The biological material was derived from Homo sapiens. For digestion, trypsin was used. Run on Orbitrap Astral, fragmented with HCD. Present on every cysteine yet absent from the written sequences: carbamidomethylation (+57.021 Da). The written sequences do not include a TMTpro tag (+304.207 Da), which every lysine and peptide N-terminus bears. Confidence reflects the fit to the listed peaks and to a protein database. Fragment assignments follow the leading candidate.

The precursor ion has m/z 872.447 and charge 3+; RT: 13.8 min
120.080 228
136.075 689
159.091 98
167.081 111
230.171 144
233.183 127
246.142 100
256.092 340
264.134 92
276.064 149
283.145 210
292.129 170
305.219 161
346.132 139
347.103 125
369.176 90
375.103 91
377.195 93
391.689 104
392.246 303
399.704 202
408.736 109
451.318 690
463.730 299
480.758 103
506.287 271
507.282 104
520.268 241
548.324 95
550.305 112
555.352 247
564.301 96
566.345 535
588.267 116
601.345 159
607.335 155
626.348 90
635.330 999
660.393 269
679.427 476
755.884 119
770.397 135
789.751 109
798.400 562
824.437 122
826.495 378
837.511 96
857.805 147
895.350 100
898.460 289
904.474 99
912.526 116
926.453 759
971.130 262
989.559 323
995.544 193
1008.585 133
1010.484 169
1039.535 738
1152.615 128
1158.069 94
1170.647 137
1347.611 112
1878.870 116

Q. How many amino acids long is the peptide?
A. Residues: 16.

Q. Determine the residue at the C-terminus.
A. Lysine (K)

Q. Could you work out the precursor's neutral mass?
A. First m/z − 1.00728, then × 3: 2614.319 Da.

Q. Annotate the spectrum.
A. 635.330 (b3+), 926.453 (b5+), 1039.535 (b6+), 451.318 (y1+), 136.075 (imm(Y)), 798.400 (b4+), 566.345 (y2+), 679.427 (y3+), 826.495 (y4+), 989.559 (y5+), 392.246 (b1+), 898.460 (a5+), 506.287 (b2+), 120.080 (imm(F)), 292.129 (int. YQ), 607.335 (a3+), 276.064 (int. DC), 1170.647 (y7-H2O+), 770.397 (a4+), 1152.615 (b7+), 347.103 (int. DCA), 550.305 (y6-H2O++), 264.134 (int. YQ-CO)

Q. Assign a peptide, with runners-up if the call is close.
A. SNEYQLIDCAQYFLDK 0.99

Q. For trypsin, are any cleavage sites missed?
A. No, none.

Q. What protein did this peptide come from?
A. Guanine nucleotide-binding protein G(s) subunit alpha isoforms short (GNAS, P63092), residues 166 to 181.